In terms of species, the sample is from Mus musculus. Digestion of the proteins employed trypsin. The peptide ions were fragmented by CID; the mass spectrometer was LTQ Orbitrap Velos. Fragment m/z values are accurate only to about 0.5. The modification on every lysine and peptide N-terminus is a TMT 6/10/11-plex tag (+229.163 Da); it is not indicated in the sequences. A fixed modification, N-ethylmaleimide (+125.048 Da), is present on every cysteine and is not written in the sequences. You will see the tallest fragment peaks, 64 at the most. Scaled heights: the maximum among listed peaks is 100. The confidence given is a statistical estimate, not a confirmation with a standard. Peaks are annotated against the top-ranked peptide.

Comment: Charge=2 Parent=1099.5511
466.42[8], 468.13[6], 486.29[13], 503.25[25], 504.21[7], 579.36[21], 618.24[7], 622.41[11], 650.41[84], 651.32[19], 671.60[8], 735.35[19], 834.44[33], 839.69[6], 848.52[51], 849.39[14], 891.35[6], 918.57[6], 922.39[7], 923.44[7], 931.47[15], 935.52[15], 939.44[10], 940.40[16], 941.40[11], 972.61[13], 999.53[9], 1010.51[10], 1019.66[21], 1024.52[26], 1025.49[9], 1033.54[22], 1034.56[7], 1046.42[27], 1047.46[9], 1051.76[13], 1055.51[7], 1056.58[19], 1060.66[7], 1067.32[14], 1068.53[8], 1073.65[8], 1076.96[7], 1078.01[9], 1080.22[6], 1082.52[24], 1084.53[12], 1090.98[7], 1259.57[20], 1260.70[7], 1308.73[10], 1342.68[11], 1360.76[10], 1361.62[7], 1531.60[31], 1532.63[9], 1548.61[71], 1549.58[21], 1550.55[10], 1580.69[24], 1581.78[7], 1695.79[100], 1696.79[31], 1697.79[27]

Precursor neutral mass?
2197.088 Da; that is (m/z − 1.00728) times 2.

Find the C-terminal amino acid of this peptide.
Asparagine, symbol N.

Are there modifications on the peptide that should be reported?
No, none.

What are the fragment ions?
466.42  b2
503.25  y4
504.21  y4 M+1
579.36  b3
618.24  y5
622.41  a4
650.41  b4
651.32  b4 M+1
848.52  b13++
922.39  y8-NH3
935.52  y16++
939.44  y8
940.40  b15++
972.61  b7
1033.54  b16++
1055.51  b8-H2O
1056.58  b8-NH3
1073.65  b8
1259.57  b9
1260.70  b9 M+1
1342.68  b10-H2O
1360.76  b10
1361.62  b10 M+1
1531.60  y13-NH3
1532.63  y13-NH3 M+1
1548.61  y13
1549.58  y13 M+1
1580.69  b12
1581.78  b12 M+1
1695.79  b13
1696.79  b13 M+1

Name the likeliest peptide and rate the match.
VHLAPPQTWTGYDPSWN - very strong, 99%

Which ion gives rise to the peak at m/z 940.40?
The signal at m/z 940.40 corresponds to b15++, namely the first 15 residues (VHLAPPQTWTGYDPS), charge 2+.